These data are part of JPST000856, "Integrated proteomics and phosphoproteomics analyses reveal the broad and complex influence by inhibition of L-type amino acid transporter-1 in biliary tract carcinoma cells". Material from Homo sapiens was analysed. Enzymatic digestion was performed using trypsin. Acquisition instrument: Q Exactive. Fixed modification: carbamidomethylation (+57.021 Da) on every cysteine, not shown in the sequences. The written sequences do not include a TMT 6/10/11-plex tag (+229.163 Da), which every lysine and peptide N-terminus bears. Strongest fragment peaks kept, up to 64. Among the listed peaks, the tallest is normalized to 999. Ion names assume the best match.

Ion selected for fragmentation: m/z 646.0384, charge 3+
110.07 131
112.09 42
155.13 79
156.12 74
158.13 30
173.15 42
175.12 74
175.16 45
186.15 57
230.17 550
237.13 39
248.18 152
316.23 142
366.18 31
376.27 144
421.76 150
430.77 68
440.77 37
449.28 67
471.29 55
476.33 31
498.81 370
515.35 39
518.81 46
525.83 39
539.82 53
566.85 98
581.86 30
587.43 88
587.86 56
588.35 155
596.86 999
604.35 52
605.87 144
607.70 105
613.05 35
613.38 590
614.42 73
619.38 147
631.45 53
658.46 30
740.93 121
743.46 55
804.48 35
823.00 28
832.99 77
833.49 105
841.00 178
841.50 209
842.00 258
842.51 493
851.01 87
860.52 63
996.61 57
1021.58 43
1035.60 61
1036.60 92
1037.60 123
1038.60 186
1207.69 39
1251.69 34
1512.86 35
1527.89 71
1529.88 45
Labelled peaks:
613.38 → parent-H3PO4+++
230.17 → intact tag
842.51 → b4-H3PO4
498.81 → y6++
421.76 → b4-H3PO4++
376.27 → y1
316.23 → y3++
110.07 → H immonium
587.43 → b1
614.42 → y3-NH3
449.28 → y5++
996.61 → y6
471.29 → b5-H3PO4++
743.46 → y4-NH3
539.82 → b6-H3PO4++
631.45 → y3
604.35 → b7-H3PO4++
112.09 → R-NH3 immonium
515.35 → y2-NH3
1207.69 → b7-H3PO4
440.77 → y5-NH3++
1251.69 → y9-H3PO4
366.18 → int(VHE)
658.46 → b2
Putative peptide: KAS(+79.97)DVHEVRK, probability 0.99
PTMs: phosphorylation on S3
Theoretical neutral mass: 1935.0911 Da
Mass error: +1.1 ppm
Matched intensity: 44%
Backbone bonds with an ion: 6 of 9
Source protein: Pyruvate kinase PKM (PKM, P14618)
Protein positions: 247-256
Taxon: Homo sapiens